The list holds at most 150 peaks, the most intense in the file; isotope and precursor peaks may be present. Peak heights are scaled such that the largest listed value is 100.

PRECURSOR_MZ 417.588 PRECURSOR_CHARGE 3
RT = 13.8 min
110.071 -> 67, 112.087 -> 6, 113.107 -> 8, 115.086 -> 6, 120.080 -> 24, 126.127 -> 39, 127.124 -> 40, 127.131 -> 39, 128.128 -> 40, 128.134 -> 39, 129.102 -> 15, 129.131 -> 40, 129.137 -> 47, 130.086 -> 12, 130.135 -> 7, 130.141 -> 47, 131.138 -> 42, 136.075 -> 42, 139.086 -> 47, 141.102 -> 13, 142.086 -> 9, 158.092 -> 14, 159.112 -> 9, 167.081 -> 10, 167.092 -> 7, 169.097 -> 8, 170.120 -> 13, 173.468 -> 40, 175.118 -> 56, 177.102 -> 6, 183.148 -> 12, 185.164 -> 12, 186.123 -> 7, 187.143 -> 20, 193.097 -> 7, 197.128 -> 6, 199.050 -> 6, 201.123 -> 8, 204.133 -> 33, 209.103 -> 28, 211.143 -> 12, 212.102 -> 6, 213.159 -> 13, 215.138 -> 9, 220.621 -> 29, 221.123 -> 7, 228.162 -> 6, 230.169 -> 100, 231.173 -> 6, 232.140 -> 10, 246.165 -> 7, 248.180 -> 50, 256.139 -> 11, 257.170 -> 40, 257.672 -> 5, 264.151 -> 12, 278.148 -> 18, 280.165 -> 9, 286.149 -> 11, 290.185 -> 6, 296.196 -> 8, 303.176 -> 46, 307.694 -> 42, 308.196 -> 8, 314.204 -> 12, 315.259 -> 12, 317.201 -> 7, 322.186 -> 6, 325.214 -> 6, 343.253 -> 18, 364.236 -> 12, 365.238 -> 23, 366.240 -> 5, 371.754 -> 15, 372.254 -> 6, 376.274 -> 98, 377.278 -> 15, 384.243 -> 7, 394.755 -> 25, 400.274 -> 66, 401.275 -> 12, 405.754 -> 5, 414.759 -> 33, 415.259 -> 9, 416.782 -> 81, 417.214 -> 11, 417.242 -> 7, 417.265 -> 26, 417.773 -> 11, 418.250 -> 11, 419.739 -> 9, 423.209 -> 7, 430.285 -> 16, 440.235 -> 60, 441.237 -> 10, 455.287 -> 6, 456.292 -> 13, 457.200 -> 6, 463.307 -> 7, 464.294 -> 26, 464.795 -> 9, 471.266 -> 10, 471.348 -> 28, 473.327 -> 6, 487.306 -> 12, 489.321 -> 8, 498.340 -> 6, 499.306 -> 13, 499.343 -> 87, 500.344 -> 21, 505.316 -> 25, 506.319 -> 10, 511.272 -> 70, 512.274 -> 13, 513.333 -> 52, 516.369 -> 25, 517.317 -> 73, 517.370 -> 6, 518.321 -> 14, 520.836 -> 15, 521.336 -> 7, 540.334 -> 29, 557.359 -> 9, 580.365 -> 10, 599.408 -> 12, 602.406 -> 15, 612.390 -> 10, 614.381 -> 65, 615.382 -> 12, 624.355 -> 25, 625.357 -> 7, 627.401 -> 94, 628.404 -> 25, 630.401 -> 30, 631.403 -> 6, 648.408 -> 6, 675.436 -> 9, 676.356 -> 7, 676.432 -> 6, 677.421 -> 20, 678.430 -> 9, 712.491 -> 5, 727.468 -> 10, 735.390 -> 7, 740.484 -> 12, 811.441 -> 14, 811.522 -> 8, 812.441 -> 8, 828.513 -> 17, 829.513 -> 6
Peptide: [TMT6plex]-IGVQIAHAGR [99%]
Modified residues: a TMT 6/10/11-plex tag on the N-terminus; Calculated monoisotopic mass: 1249.7458 Da; Share of listed intensity explained: 43%; Protein match: NADH:flavin oxidoreductase/NADH oxidase N-terminal domain-containing protein (CTHT_0047330, G0S9V6); Location: 134-143; Organism: Chaetomium thermophilum; Order not fixed by the main ion series: none
Peak assignments: 110.071 is imm(H); 112.087 is imm(R-NH3); 126.127 is tag reporter; 127.124 is tag reporter; 127.131 is tag reporter; 128.128 is tag reporter; 128.134 is tag reporter; 129.131 is tag reporter; 129.137 is tag reporter; 130.135 is tag reporter; 130.141 is tag reporter; 131.138 is tag reporter; 158.092 is y1-NH3; 175.118 is y1; 220.621 is y4²⁺; 221.123 is y4²⁺ M+1; 230.169 is tag ion; 231.173 is tag ion M+1; 232.140 is y2; 256.139 is y5²⁺; 286.149 is y3-NH3; 303.176 is y3; 315.259 is a1; 322.186 is IAH internal; 343.253 is b1; 400.274 is b2; 401.275 is b2 M+1; 423.209 is y4-NH3; 440.235 is y4; 441.237 is y4 M+1; 471.348 is a3; 499.343 is b3; 500.344 is b3 M+1; 511.272 is y5; 512.274 is y5 M+1; 599.408 is a4; 624.355 is y6; 625.357 is y6 M+1; 627.401 is b4; 628.404 is b4 M+1; 712.491 is a5; 735.390 is y7-NH3; 740.484 is b5; 811.522 is b6

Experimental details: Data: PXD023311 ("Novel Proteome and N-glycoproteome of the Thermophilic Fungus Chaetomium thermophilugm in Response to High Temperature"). The sample derives from Thermochaetoides thermophila. Sample details: strain: CGMCC 3.17990; material: mycelium; medium: CCM medium; time: 3 days growth; temperature: 30, 50 and 55 °C mixed in one TMT set; fraction: 10. Proteolysis was carried out with trypsin. Mass spectrometer: Q Exactive Plus. Fragmentation method: HCD.